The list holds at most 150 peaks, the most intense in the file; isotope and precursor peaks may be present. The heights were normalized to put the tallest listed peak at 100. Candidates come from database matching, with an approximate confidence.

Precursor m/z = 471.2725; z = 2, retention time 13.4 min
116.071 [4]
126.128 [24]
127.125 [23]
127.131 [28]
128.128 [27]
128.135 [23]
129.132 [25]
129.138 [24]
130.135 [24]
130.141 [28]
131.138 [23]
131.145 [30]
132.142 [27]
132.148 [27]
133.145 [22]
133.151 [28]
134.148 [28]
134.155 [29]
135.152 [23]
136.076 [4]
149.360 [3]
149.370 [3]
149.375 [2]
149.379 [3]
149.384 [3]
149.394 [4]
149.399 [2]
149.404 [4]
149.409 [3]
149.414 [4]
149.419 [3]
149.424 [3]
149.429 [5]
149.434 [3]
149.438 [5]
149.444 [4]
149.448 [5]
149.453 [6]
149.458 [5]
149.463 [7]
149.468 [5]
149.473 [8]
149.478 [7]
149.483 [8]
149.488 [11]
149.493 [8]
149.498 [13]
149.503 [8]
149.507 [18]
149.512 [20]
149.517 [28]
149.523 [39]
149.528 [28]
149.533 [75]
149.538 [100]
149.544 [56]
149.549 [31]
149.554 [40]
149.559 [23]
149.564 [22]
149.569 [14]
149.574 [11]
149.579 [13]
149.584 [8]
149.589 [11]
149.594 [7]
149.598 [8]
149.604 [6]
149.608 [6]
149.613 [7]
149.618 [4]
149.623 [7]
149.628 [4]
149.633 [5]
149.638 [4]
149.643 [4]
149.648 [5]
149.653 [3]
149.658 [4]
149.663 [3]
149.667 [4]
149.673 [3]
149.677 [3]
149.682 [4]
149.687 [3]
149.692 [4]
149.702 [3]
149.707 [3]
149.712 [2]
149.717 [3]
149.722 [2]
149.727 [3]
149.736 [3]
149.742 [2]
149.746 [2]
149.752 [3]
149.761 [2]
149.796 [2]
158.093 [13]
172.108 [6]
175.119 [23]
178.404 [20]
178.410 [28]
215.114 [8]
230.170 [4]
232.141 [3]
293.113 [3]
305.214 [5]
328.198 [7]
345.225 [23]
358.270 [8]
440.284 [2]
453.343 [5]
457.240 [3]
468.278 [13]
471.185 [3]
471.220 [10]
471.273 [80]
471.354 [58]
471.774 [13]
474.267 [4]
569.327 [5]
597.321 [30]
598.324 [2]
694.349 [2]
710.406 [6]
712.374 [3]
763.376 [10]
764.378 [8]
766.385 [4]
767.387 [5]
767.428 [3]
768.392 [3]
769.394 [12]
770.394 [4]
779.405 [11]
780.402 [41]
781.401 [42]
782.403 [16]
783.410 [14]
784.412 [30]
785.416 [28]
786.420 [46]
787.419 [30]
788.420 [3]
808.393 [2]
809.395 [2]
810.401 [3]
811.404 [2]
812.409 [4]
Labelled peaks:
mz,ion
175.119,y1
232.141,y2
345.225,y3
597.321,b5
710.406,b6
767.428,b7
158.093,y1-NH3
215.114,y2-NH3
328.198,y3-NH3
569.327,a5
471.273,precursor++
126.128,reporter ion
127.125,reporter ion
127.131,reporter ion
128.128,reporter ion
128.135,reporter ion
129.132,reporter ion
129.138,reporter ion
130.135,reporter ion
130.141,reporter ion
131.138,reporter ion
131.145,reporter ion
132.142,reporter ion
132.148,reporter ion
133.145,reporter ion
133.151,reporter ion
134.148,reporter ion
134.155,reporter ion
135.152,reporter ion
471.774,precursor++ iso1
598.324,b5 iso1
Leading candidate: [Acetyl]-MARVPLGR - favoured
Observed mass: 940.530 Da

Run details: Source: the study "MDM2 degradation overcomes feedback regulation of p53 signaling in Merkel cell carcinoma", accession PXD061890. The analysed material came from Homo sapiens. Protein digestion was performed with trypsin. MS/MS on Orbitrap Fusion Lumos, fragmentation by HCD.